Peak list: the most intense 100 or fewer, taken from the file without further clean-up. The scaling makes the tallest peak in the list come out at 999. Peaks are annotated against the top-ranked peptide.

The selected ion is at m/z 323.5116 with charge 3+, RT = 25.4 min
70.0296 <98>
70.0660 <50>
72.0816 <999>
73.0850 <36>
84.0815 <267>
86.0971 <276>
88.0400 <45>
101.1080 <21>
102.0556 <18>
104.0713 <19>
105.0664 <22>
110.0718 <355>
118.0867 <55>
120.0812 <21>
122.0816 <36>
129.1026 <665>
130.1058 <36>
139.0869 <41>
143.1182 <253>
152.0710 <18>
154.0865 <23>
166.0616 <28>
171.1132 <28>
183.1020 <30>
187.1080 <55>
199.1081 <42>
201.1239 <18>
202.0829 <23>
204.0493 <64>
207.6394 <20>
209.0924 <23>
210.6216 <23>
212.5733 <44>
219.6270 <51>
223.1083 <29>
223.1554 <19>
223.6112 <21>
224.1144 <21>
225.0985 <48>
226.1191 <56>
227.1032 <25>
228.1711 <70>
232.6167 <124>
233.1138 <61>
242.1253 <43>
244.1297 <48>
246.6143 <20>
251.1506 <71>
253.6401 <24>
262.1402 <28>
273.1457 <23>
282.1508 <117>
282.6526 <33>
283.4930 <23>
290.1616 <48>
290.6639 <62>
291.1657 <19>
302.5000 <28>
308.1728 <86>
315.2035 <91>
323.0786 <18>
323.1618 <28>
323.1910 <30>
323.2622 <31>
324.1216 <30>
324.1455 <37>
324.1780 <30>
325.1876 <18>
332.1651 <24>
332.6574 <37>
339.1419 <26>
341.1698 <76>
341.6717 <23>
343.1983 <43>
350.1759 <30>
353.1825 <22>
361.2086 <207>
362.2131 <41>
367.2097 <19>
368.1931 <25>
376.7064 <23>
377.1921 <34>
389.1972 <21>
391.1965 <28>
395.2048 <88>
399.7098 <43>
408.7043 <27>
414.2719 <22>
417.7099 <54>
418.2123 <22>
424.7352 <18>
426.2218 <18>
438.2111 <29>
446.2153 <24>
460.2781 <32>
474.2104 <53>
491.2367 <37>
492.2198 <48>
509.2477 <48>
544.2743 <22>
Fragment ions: y1 +V = 118.0867, y2 +D = 233.1138, y3 +K = 361.2086, y4 +V = 460.2781, y7 2+ +HSN = 399.7098, b2 +GL = 171.1132, b3 +H = 308.1728, b4 +S = 395.2048, b5 +N = 509.2477, b8 2+ +VKD = 426.2218, y3-H2O = 343.1983, y7-NH3 2+ = 391.1965, b3-H2O = 290.1616, b4-H2O = 377.1921, b5-H2O = 491.2367, b5-NH3 = 492.2198, b5-NH3 2+ = 246.6143, b8-NH3 2+ = 417.7099, a2 = 143.1182, a4 = 367.2097, internal SN = 202.0829, internal LH-CO = 223.1554, internal HS = 225.0985, internal VK = 228.1711, internal KD = 244.1297, internal LH = 251.1506, internal HSN = 339.1419, internal HSNV = 438.2111, imm(V) = 72.0816, imm(K-NH3) = 84.0815, imm(L/I) = 86.0971, imm(D) = 88.0400, imm(K) = 101.1080, imm(H) = 110.0718, imm(V) isotope = 73.0850, b3-H2O isotope = 291.1657, y3 isotope = 362.2131, b8-NH3 2+ isotope = 418.2123
Peptide matches:
1. GLHSNVKDV (high)
PTMs: none; Calculated mass: 967.5087 Da; Taxon: Homo sapiens; Measured neutral mass: 967.513 Da

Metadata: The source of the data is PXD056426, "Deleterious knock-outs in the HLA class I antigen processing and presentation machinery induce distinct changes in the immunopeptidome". The sample material stems from Homo sapiens. The sample: strain: HAP1; material: cultured cells; extract: HLA class I immunopeptides (W6/32 immunoprecipitation). There was no protease digestion in this experiment. Data were collected with HCD fragmentation on Q Exactive HF.